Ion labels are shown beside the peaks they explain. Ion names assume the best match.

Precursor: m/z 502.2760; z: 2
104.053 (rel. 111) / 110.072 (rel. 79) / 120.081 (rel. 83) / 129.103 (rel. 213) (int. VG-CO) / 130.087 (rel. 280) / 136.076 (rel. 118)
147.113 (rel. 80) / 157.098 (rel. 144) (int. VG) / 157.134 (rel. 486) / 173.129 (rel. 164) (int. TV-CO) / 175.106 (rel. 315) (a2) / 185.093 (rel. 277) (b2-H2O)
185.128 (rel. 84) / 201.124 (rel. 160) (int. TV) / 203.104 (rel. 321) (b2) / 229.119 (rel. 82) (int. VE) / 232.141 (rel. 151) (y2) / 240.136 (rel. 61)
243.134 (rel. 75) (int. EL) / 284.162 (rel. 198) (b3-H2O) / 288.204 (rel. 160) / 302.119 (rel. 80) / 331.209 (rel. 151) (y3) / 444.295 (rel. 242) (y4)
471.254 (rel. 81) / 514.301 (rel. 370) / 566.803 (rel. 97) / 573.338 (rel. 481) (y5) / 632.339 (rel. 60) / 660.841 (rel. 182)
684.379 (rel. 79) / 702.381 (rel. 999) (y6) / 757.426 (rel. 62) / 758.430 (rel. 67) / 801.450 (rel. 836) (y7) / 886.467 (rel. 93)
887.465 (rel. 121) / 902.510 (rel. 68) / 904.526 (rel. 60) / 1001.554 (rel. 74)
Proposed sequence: TTVEELVGR (0.99)
Elemental formula: C42H74N12O16 | Precursor mass error: +2.9 ppm | Cleavages seen: 6 of 8 | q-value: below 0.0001 | Protein: RNA-binding protein KhpB (khpB, Q72D52) | Protein positions: 62-70 | Protein's organism: Nitratidesulfovibrio vulgaris | Observed mass: 1002.537 Da | Order not shown by the fragments: G8-R9

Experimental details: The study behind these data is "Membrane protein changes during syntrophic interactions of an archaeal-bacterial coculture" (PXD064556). Species listed for the study: Nitratidesulfovibrio vulgaris str. Hildenborough and Methanococcus maripaludis S2. Sample details: material: whole cells; medium: CCMA medium, anaerobic, 37 °C; time: stationary phase. Proteolytic enzyme: trypsin. Spectra were acquired by HCD fragmentation; the instrument was Orbitrap Exploris 480.